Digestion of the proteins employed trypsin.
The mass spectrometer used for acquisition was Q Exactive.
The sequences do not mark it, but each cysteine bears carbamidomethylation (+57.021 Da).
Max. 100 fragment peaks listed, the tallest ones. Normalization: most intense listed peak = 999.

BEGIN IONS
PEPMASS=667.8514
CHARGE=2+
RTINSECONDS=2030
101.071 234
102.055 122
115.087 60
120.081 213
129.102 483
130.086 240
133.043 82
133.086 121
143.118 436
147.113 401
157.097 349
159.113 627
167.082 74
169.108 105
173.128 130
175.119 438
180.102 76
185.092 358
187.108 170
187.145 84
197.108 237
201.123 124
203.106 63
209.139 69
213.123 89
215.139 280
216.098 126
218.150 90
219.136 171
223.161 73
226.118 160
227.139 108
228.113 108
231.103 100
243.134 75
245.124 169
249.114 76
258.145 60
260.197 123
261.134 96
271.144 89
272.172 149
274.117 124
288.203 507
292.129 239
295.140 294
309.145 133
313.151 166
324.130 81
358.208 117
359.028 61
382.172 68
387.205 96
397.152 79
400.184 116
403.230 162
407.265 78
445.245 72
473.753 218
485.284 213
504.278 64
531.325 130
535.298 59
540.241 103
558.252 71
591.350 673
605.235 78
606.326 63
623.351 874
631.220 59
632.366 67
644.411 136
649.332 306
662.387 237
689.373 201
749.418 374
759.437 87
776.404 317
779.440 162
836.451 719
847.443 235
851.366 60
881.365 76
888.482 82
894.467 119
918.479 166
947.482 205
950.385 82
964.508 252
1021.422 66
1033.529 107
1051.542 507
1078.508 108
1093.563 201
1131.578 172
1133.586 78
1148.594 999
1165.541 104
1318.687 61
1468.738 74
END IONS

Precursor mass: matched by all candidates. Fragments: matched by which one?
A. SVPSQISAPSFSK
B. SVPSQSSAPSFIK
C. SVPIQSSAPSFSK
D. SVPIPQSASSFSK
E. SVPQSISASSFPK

B, peptide SVPSQSSAPSFIK. Matches (b and y ions) = 6 for A, 11 for B, 4 for C, 4 for D and 5 for E.

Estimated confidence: high
Fragment annotation: 147.113 (y1+ +K); 260.197 (y2+ +I); 407.265 (y3+ +F); 591.350 (y5+ +PS); 662.387 (y6+ +A); 749.418 (y7+ +S); 836.451 (y8+ +S); 964.508 (y9+ +Q); 1051.542 (y10+ +S); 1148.594 (y11+ +P); 187.108 (b2+ +SV); 129.102 (y1-H2O+); 130.086 (y1-NH3+); 947.482 (y9-NH3+); 473.753 (y9-H2O++); 1033.529 (y10-H2O+); 1131.578 (y11-NH3+); 159.113 (a2+); 295.140 (int PSQ-H2O); 313.151 (int PSQ); 400.184 (int PSQS); 445.245 (int PSFI); 558.252 (int PSQSSA); 101.071 (imm(Q)); 120.081 (imm(F))